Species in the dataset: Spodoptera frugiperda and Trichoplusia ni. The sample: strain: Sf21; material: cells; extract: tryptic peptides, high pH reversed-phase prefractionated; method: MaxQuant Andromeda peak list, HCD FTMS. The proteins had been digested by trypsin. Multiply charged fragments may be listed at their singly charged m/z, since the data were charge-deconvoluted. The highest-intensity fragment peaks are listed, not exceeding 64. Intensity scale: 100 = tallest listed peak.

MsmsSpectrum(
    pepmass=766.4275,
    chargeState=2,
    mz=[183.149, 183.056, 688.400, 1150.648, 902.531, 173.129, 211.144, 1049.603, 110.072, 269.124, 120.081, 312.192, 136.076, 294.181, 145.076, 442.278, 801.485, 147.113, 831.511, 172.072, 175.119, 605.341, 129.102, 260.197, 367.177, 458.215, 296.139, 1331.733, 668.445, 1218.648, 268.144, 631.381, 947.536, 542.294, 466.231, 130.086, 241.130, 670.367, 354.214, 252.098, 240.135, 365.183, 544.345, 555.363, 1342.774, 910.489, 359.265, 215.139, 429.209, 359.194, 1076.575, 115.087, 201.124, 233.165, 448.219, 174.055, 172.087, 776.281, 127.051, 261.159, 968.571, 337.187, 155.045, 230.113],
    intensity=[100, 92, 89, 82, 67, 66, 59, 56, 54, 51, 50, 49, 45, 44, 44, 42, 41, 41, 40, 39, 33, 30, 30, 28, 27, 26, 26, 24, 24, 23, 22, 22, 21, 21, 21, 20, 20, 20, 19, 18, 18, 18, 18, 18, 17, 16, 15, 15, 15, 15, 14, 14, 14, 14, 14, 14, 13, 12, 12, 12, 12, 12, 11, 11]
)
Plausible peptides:
  GNPLTFTLGSGQVIK - 99%
PTMs: none | Chemical formula: C69H114N18O21 | Calculated monoisotopic mass: 1530.8406 Da | Neutral mass: 1530.840 Da | Residues the ladder does not order: G1-N2, G11-Q12
Peak assignments: 120.081 (imm. F); 129.102 (y(1)-H2O); 130.086 (y(1)-NH3); 147.113 (y(1)); 155.045 (b(2)-NH3); 172.072 (b(2)); 241.130 (a(3)); 252.098 (b(3)-NH3); 260.197 (y(2)); 269.124 (b(3)); 294.181 (internal PLT-H2O); 312.192 (internal PLT); 359.194 (internal TLGS); 359.265 (y(3)); 365.183 (b(4)-NH3); 466.231 (b(5)-NH3); 544.345 (y(5)); 631.381 (y(6)); 688.400 (y(7)); 801.485 (y(8)); 902.531 (y(9)); 1049.603 (y(10)); 1150.648 (y(11)); 1342.774 (y(13)-H2O)